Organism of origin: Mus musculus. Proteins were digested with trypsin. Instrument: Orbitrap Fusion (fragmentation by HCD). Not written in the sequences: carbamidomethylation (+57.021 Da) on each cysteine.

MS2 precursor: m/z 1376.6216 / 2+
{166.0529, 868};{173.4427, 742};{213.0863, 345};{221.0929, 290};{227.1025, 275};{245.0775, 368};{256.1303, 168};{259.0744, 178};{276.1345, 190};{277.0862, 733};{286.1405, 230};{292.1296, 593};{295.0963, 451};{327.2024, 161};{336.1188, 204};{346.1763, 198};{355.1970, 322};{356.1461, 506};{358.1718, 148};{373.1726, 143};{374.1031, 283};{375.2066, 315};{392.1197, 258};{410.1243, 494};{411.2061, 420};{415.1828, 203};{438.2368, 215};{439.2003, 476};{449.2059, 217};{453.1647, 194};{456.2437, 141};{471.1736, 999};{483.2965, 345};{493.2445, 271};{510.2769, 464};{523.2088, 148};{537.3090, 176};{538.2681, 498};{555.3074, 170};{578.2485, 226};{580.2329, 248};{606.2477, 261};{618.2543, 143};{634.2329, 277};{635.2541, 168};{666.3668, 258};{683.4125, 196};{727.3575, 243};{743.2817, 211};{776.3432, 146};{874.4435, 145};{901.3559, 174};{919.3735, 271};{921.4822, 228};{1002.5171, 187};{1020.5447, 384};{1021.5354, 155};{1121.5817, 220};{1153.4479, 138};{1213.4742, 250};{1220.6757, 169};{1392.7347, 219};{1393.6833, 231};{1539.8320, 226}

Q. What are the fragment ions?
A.
  166.0529 y1 +M[Oxidation]
  295.0963 y2 +E
  410.1243 y3 +D
  523.2088 y4 +L
  580.2329 y5 +G
  743.2817 y6 +Y
  1213.4742 y10
  221.0929 b2 +YG
  292.1296 b3 +A
  439.2003 b4 +F
  538.2681 b5 +V
  666.3668 b6 +K
  921.4822 b9 +PSA
  1020.5447 b10 +V
  1121.5817 b11 +T
  1220.6757 b12 +V
  1392.7347 b14 +GD
  277.0862 y2-H2O
  392.1197 y3-H2O
  874.4435 b17-H2O^2
  411.2061 a4
  510.2769 a5
  256.1303 int PSA
  276.1345 int GAF
  286.1405 int GLD
  336.1188 int DYG
  355.1970 int PSAV
  356.1461 int PEE
  373.1726 int TVGD
  375.2066 int GAFV
  415.1828 int GLDE
  449.2059 int DYGL
  456.2437 int PSAVT
  471.1736 int PEED

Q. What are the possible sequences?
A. YGAFVKPSAVTVGDFPEEDYGLDEM[Oxidation]
ID confidence: confident

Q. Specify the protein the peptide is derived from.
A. Tubulin-folding cofactor B (Tbcb, Q9D1E6), residues 220 to 244.